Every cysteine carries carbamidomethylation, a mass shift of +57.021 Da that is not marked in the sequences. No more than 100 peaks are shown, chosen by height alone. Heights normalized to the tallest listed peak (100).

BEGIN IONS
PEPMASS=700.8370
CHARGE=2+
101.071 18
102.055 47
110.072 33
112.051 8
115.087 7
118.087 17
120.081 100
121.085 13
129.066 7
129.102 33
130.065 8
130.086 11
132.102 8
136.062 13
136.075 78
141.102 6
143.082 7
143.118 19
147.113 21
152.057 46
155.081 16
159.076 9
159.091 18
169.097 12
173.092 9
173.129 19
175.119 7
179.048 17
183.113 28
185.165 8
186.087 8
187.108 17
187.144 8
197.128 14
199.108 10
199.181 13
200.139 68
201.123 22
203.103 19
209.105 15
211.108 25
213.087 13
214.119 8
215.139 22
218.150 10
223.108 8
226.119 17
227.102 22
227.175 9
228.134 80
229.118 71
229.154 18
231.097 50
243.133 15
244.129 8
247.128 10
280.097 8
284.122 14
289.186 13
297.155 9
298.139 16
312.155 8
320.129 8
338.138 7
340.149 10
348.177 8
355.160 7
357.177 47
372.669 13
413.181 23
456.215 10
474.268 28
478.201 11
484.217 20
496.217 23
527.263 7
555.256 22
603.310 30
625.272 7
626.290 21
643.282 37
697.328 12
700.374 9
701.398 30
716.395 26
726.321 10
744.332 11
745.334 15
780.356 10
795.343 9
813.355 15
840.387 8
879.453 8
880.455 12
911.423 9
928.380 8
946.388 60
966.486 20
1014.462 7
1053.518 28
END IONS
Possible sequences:
* NLEPEWAAAATEV (99%)
Precursor mass error: -1.8 ppm
Matched intensity: 28%
Protein: Protein disulfide-isomerase A6 (Pdia6, Q922R8)
Protein positions: 195-207
Measured neutral mass: 1399.659 Da
Specificity: one end was not made by the enzyme
Residues the ladder does not order: N1-L2, P4-A7
Peak labels:
mz,ion
102.055,immonium E
118.087,y1
159.091,immonium W
200.139,a2
211.108,b2-NH3
214.119,int(AAA)
226.119,int(AAT-H2O)
228.134,b2
229.118,y2-H2O
244.129,int(AAT)
247.128,y2
340.149,b3-NH3
348.177,y3
357.177,b3
413.181,int(PEW)
484.217,int(PEWA)
555.256,int(PEWAA)
626.290,int(PEWAAA)
840.387,b7
911.423,b8

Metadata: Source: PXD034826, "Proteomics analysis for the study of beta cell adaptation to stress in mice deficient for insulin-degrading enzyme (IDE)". Sampled organism(s): Mus musculus. Sample details: strain: NOD; material: pancreatic islets. Proteins were subjected to digestion with trypsin. Acquisition instrument: timsTOF. Multiply charged fragments may be listed at their singly charged m/z, since the data were charge-deconvoluted.